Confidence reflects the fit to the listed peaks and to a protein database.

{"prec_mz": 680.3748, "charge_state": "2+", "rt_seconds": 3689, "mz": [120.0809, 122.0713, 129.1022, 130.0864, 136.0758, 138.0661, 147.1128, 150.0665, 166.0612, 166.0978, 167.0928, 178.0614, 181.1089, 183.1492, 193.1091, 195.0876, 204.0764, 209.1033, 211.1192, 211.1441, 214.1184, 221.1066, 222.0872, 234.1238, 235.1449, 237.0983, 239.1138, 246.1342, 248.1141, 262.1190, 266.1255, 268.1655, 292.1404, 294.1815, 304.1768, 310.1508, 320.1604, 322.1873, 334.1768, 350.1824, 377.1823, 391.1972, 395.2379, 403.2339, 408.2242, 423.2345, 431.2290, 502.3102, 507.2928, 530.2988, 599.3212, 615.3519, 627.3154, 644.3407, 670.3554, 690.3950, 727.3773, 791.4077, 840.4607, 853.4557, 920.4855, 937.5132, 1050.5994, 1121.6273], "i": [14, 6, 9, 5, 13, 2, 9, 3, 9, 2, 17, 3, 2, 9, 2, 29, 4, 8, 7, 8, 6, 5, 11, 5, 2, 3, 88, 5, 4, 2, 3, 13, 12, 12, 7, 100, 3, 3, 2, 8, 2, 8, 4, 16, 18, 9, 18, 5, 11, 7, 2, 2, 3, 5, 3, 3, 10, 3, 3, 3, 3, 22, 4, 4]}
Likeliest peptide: THALPLGYVNFK (confidence 0.99)
Molecular formula: C65H98N16O16 | Error: +0.3 ppm | Cleavages seen: 10 of 11 | Taxon: Treponema denticola | Order not fixed by the main ion series: T1-H2
Ions assigned: 310.1508: b3 | 239.1138: b2 | 937.5132: y8 | 431.2290: int. PLGY | 408.2242: y3 | 120.0809: immonium F | 136.0758: immonium Y | 268.1655: int. PLG | 292.1404: b3-H2O | 294.1815: y2 | 507.2928: y4 | 727.3773: y6 | 183.1492: int. LP-CO | 129.1022: y1-H2O | 147.1128: y1 | 423.2345: b4 | 209.1033: int. HA | 391.1972: y3-NH3 | 211.1441: int. LP | 211.1192: a2 | 530.2988: int. PLGYV | 214.1184: int. VN | 644.3407: int. PLGYVN | 130.0864: y1-NH3 | 234.1238: int. NF-CO | 1121.6273: y10 | 1050.5994: y9 | 395.2379: a4 | 690.3950: b7 | 920.4855: y8-NH3 | 670.3554: y5 | 853.4557: b8 | 322.1873: int. HAL | 320.1604: int. GYV | 840.4607: y7 | 181.1089: int. HA-CO | 377.1823: int. YVN | 262.1190: int. NF | 334.1768: int. LGY

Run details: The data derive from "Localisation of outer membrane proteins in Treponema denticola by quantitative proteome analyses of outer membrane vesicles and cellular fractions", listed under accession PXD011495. The sample was prepared from Treponema denticola ATCC 35405. Recorded for this sample: strain: ATCC 35405. The digesting enzyme was trypsin. Instrument | Q Exactive.